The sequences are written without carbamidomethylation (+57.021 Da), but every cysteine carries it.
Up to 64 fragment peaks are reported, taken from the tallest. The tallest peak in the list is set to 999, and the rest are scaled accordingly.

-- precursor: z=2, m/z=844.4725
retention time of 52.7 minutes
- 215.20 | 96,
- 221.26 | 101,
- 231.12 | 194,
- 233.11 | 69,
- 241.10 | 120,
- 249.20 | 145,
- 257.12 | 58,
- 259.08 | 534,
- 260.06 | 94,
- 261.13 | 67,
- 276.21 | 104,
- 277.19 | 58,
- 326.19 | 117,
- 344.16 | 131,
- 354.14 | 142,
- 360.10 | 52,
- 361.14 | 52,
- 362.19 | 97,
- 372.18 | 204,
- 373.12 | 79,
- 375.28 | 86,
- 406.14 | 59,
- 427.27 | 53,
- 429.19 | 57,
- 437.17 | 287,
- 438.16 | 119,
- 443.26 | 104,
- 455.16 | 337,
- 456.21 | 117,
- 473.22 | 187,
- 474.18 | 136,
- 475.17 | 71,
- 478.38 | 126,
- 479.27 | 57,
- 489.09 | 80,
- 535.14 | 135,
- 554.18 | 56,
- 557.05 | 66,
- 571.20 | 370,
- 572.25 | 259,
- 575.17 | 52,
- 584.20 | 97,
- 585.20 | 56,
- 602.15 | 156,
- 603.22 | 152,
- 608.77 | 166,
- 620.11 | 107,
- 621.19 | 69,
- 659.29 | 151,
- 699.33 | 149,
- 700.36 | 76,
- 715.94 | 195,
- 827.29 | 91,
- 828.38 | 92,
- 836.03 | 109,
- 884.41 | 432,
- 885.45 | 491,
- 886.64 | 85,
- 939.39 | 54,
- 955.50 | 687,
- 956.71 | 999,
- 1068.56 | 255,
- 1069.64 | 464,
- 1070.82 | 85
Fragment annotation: y2 +TR at 276.21, y3 +V at 375.28, y4 +V at 474.18, y5 +P at 571.20, y6 +K at 699.33, y7 +Q at 827.29, y8 +G at 884.41, y9 +A at 955.50, y9(2+) at 478.38, y10 +I at 1068.56, b2 +EE at 259.08, b3 +L at 372.18, b4 +T at 473.22, b5 +F at 620.11, y5-NH3 at 554.18, b3-H2O at 354.14, b4-H2O at 455.16, b5-H2O at 602.15, a2 at 231.12, a3 at 344.16, y6 M+1 at 700.36
Sequence: EELTFIAGQKPVVTR (prob. 0.99)
Mods: none
Error: -0.0 ppm
Matched intensity: 43%
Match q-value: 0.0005
From protein: Large ribosomal subunit protein uL5 (rplE, P12877)
Taxon: Bacillus subtilis
Observed mass: 1686.930 Da
Peptide ends: one end was not made by the enzyme
Order not fixed by the main ion series: T14-R15

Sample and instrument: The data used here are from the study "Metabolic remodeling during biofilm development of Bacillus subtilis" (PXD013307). This one is from Bacillus subtilis subsp. subtilis NCIB 3610 = ATCC 6051 = DSM 10. Proteolysis: trypsin. Ions fragmented via HCD. Fragment m/z values are accurate only to about 0.5.